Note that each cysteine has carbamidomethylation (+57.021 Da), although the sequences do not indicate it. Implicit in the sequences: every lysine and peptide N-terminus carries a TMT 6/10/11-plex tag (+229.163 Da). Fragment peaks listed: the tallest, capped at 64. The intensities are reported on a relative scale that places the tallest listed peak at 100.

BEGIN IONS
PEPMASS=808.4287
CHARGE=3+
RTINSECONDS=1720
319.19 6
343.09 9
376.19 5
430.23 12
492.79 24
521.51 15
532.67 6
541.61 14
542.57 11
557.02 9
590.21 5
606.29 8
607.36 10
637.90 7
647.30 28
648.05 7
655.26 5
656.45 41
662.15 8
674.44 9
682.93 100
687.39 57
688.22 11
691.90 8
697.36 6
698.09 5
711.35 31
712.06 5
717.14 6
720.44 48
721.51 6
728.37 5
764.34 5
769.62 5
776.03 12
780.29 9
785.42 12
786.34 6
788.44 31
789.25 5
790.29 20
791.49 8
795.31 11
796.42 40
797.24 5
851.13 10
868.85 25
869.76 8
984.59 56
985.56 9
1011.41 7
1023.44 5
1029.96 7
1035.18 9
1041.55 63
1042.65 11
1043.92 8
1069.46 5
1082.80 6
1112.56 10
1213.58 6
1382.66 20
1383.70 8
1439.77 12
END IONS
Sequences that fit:
1. LSPGSGGPEAQTAGPVTPASISGR, secure
Chemical formula: C100[13C]4H172N29[15N]O36
Theoretical neutral mass: 2422.2655 Da
Precursor mass error: -0.5 ppm
Backbone bonds with an ion: 12 of 23
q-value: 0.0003
Source protein: Pericentrin (PCNT, O95613)
Protein positions: 2351-2374
Taxon: Homo sapiens
Annotation: 319.19 [y3], 430.23 [b2], 492.79 [y10++], 521.51 [y11++], 557.02 [y12++], 590.21 [y6], 607.36 [y13++], 647.30 [b12-H2O++], 656.45 [b12++], 682.93 [b13-H2O++], 687.39 [y7], 688.22 [y7 M+1], 691.90 [b13++], 711.35 [b14-H2O++], 720.44 [b14++], 728.37 [b6], 785.42 [b7], 786.34 [b7 M+1], 788.44 [y8], 789.25 [y8 M+1], 984.59 [y10], 985.56 [y10 M+1], 1011.41 [b9], 1041.55 [y11], 1042.65 [y11 M+1], 1112.56 [y12], 1213.58 [y13], 1382.66 [b13], 1383.70 [b13 M+1], 1439.77 [b14]

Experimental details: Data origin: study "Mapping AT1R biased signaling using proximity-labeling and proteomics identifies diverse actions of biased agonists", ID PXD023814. Taxonomy: Homo sapiens. Recorded for this sample: material: cells (streptavidin-enriched proximity-labeled proteins); genotype: doxycycline-inducible AT1R-APEX overexpression; extract: biotin-streptavidin enrichment; method: TMT multiplexed labeling, Orbitrap. Proteins were subjected to digestion with trypsin. Fragmentation = CID. MS2 resolution: low (0.5 m/z tolerance).